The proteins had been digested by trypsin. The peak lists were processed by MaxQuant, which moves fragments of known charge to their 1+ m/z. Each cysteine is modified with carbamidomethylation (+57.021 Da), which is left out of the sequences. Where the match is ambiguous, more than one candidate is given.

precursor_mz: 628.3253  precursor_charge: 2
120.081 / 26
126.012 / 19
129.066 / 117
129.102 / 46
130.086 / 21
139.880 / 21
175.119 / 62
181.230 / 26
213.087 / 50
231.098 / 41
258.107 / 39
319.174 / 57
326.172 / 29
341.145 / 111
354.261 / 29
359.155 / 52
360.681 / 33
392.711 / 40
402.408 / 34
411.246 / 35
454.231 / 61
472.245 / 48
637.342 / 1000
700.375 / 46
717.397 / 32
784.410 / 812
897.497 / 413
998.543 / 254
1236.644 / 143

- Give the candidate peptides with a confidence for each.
  GAETLFPEHVR (confidence 99%)

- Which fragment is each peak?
  120.08 -> Imm-F; 129.07 -> b2+; 175.12 -> y1+; 213.09 -> int. ET-H2O; 231.10 -> int. ET; 258.11 -> b3+; 319.17 -> y5++; 341.15 -> b4-H2O+; 359.16 -> b4+; 392.71 -> y6++; 411.25 -> y3+; 454.23 -> b5-H2O+; 472.25 -> b5+; 637.34 -> y5+; 784.41 -> y6+; 897.50 -> y7+; 998.54 -> y8+

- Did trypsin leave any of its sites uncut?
  None.

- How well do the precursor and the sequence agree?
  Compared with the calculated m/z (628.3251), the error amounts to +0.3 ppm.

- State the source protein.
  rRNA adenine N(6)-methyltransferase (LOC113497794, A0A7E5VYC4, Trichoplusia ni), residues 265 to 275.

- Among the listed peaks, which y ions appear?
  y1, y3, y5, y6, y7 and y8.